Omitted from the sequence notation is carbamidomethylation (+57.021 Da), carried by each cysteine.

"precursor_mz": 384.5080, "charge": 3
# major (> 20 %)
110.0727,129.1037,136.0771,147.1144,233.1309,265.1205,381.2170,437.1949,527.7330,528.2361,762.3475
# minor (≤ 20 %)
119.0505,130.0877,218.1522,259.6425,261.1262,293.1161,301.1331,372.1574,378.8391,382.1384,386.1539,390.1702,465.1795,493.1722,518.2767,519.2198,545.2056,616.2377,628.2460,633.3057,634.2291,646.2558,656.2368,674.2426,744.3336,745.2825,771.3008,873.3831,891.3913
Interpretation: PYEEDHYAK
Estimated confidence: almost certain, 99%
Modifications: none | Chemical formula: C52H70N12O18 | Theoretical neutral mass: 1150.4931 Da | Precursor error: +7.9 ppm | Bond coverage: 8 of 8 | Source protein: Sterile alpha motif domain-containing protein 7 (SAMD7, Q7Z3H4) | Species: Homo sapiens | Measured neutral mass: 1150.502 Da
Identified fragments:
* 136.0771 = Imm-Y
* 233.1309 = a2
* 265.1205 = internal-YE-28
* 129.1037 = y1-18
* 762.3475 = y6
* 528.2361 = y8(2+) iso1
* 110.0727 = Imm-H
* 437.1949 = y7-18(2+)
* 527.7330 = y8(2+)
* 381.2170 = y3
* 147.1144 = y1
* 891.3913 = y7
* 130.0877 = y1-17
* 518.2767 = y4
* 293.1161 = internal-YE
* 218.1522 = y2
* 372.1574 = b3-18
* 386.1539 = b6(2+)
* 259.6425 = y4(2+)
* 633.3057 = y5
* 771.3008 = b6
* 261.1262 = b2
* 744.3336 = y6-18
* 519.2198 = y8-17(2+)
* 873.3831 = y7-18
* 390.1702 = b3
* 382.1384 = internal-EDH
* 301.1331 = internal-HY
* 545.2056 = internal-EDHY

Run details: The sample analysed here came from Homo sapiens. Peptides were fragmented with HCD.